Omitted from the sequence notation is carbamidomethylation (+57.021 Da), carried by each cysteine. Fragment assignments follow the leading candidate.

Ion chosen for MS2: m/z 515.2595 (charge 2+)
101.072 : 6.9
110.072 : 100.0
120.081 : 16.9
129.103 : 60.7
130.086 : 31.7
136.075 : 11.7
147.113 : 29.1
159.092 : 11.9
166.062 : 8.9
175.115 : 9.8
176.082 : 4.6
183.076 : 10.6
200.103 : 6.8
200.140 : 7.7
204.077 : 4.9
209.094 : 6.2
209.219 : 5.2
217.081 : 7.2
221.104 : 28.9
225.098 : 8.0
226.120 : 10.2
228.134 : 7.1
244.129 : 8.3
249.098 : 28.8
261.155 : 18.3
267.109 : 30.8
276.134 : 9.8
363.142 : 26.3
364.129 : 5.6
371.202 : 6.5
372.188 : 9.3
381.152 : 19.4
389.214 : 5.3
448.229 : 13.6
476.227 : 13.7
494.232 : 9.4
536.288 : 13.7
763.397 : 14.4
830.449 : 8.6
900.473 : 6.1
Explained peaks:
147.113 y1
261.155 y2
389.214 y3
536.288 y4
900.473 y7
267.109 b2
381.152 b3
494.232 b4
129.103 y1-H2O
130.086 y1-NH3
244.129 y2-NH3
371.202 y3-H2O
372.188 y3-NH3
249.098 b2-H2O
363.142 b3-H2O
364.129 b3-NH3
476.227 b4-H2O
200.140 internal NI-CO
228.134 internal NI
276.134 internal FQ
101.072 immonium Q
110.072 immonium H
120.081 immonium F
Hits:
#1 EHNIFQNK (0.99)
Mods: none
Chemical formula: C45H68N14O14
Error: +0.5 ppm
Intensity explained: 73%
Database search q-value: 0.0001
Protein: Kinectin 1 (Ktn1, A0A8I6A4W2)
Location: 388-395

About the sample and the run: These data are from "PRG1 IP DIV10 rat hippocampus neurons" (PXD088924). Source organism: Rattus norvegicus. Sample conditions: material: primary hippocampal neurons, immunoprecipitate; time: 10 days in vitro. Cleavage enzyme: trypsin. The instrument was Q Exactive HF-X. Fragments with a clear isotope pattern were recalculated as singly charged ions.